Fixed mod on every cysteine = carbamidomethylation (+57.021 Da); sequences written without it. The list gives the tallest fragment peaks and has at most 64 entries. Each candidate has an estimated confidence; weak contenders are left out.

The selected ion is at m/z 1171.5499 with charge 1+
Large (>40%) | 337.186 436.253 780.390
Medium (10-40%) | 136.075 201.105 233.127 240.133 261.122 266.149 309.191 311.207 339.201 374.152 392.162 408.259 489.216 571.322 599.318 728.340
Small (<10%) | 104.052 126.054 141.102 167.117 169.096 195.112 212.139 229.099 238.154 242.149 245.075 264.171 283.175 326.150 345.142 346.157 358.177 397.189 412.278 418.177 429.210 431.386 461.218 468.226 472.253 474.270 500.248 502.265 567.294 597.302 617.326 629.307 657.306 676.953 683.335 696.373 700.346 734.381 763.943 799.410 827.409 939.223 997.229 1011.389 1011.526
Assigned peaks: y2 at 345.14; y6 at 683.34; y7 at 780.39; b2 at 229.10; b3 at 392.16; b4 at 489.22; b6 at 657.31; b7 at 728.34; b8 at 827.41; a2 at 201.11; a4 at 461.22; a6 at 629.31; a7 at 700.35; a8 at 799.41; int PAA at 240.13; int AAV at 242.15; int PPA at 266.15; int PPAA at 337.19; int PAAV at 339.20; int PYP at 358.18; int YPPA at 429.21; int PPAAV at 436.25; int PAAVY at 502.27; int PYPPAA at 597.30; int PPAAVY at 599.32; immonium M at 104.05; immonium Y at 136.08
Candidate: MPYPPAAVYY
Conf.: near certain
Mods: none
Formula: C58H78N10O14S
Calculated monoisotopic mass: 1170.5420 Da
Intensity explained: 65%
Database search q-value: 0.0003
From protein: Microtubule organization protein AKNA (AKNA, Q7Z591)
Protein positions: 1349-1358
Order not shown by the fragments: M1-P2, P5-A6

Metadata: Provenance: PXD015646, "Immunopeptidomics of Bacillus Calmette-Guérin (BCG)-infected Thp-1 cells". Recorded for this sample: organism: Homo sapiens infected with Mycobacterium bovis BCG; strain: THP-1; material: macrophage-like cells (PMA-differentiated); treatment: infection with BCG-GFP; extract: HLA class I-bound peptides (W6/32 immunoprecipitation); fraction: pooled odd HPLC fractions. Enzyme field: none; sample not digested. Tandem mass spectra were obtained on Orbitrap Fusion Lumos.